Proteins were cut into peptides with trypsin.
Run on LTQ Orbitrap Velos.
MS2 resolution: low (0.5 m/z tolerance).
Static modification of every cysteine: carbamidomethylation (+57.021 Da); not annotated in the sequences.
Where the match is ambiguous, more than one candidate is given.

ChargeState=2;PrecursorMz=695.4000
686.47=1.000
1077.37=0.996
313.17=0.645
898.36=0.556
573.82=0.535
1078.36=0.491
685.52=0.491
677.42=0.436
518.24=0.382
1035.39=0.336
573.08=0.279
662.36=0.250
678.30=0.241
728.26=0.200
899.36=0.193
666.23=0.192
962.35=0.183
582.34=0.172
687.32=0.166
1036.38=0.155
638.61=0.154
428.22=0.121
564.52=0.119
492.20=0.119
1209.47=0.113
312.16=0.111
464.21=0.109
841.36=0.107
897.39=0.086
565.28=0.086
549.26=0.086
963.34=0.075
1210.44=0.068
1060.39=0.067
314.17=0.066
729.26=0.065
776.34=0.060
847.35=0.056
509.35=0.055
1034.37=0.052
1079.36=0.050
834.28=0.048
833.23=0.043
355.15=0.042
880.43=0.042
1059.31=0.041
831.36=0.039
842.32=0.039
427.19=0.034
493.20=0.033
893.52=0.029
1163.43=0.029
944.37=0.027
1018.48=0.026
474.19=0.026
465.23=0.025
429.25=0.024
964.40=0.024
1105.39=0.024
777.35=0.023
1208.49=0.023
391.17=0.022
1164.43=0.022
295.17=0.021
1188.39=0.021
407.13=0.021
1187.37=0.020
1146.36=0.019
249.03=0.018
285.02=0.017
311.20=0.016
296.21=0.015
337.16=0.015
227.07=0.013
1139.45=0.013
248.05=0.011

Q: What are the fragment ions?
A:
b2: 227.07
y2-H2O: 295.17
y2: 313.17
b3-H2O: 337.16
b3: 355.15
y3: 428.22
y3 iso1: 429.25
a4: 464.21
b4-H2O: 474.19
b4: 492.20
b4 iso1: 493.20
y9²⁺: 518.24
b5: 549.26
y10²⁺: 582.34
y11²⁺: 638.61
b6: 662.36
prec-H2O²⁺: 686.47
y6: 728.26
y6 iso1: 729.26
b7: 776.34
b7 iso1: 777.35
y7: 841.36
y7 iso1: 842.32
b8: 847.35
y8-H2O: 880.43
y8: 898.36
y8 iso1: 899.36
b9-H2O: 944.37
b9: 962.35
b9 iso1: 963.34
y9-NH3: 1018.48
y9: 1035.39
y9 iso1: 1036.38
b10-H2O: 1059.31
b10-NH3: 1060.39
b10: 1077.37
b10 iso1: 1078.36
y10: 1163.43
y10 iso1: 1164.43
b11: 1209.47
b11 iso1: 1210.44

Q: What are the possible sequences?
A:
1. LLQHGINADDK(+4)R(+6) [90%]